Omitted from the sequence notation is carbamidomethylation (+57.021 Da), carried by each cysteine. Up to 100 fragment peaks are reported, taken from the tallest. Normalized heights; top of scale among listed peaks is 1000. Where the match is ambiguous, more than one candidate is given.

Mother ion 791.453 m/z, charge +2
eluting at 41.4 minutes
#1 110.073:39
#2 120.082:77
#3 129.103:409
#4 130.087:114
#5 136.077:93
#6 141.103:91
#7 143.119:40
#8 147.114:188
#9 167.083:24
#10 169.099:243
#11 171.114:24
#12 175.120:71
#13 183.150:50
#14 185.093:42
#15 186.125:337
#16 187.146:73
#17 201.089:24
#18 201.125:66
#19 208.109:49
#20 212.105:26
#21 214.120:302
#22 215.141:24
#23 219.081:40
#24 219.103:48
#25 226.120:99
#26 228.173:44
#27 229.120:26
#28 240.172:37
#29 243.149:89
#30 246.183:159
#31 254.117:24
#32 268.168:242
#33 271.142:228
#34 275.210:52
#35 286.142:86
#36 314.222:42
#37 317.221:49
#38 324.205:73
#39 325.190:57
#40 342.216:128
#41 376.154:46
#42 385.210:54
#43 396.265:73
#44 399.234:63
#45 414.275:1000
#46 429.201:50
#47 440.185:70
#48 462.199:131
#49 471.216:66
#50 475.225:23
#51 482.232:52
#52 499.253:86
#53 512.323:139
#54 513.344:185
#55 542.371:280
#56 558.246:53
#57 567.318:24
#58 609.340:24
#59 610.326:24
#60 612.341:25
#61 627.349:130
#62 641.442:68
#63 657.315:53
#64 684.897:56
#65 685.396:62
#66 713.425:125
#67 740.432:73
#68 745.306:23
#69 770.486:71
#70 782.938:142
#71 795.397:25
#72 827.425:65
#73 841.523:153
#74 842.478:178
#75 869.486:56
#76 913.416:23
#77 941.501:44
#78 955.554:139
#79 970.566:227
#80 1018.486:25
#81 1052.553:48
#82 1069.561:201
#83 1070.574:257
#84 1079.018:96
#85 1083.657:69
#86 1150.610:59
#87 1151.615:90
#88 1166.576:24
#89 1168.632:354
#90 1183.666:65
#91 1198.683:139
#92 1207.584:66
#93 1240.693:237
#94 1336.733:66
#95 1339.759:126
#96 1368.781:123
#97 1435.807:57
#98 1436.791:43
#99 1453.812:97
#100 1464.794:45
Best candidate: KNVGLDIEAEVPAVK
Reliability: 99%
Molecular formula: C70H120N18O23 | Backbone bonds with an ion: 13 of 14 | Protein: T-complex protein 1 subunit theta (CCT8, P50990) | Taxon: Homo sapiens | Measured neutral mass: 1580.891 Da | Order not fixed by the main ion series: A9-E10
Ion assignments:
y1: 147.114
y2: 246.183
y3: 317.221
y4: 414.275
y5: 513.344
y7: 713.425
y8: 842.478
y9: 955.554
y10: 1070.574
y11: 1183.666
y12: 1240.693
y13: 1339.759
y14: 1453.812
b2: 243.149
b3: 342.216
b4: 399.234
b5: 512.323
b6: 627.349
b7: 740.432
b8: 869.486
b10: 1069.561
b11: 1168.632
b13: 1336.733
b14: 1435.807
y1-H2O: 129.103
y1-NH3: 130.087
y2-H2O: 228.173
y4-H2O: 396.265
y12-NH3++: 612.341
y14-NH3: 1436.791
b2-NH3: 226.120
b3-H2O: 324.205
b3-NH3: 325.190
b6-H2O: 609.340
b6-NH3: 610.326
b11-H2O: 1150.610
b11-NH3: 1151.615
a3: 314.222
prec-NH3++: 782.938
int(PA-CO): 141.103
int(GL-CO): 143.119
int(PA): 169.099
int(GL): 171.114
int(NV-CO): 186.125
int(EA): 201.089
int(LD-CO): 201.125
int(NV): 214.120
int(LD): 229.120
int(VPA): 268.168
int(NVG): 271.142
int(GLD): 286.142
int(VGLD): 385.210
int(DIEA): 429.201

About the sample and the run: The biological material was derived from Homo sapiens. These are HCD spectra.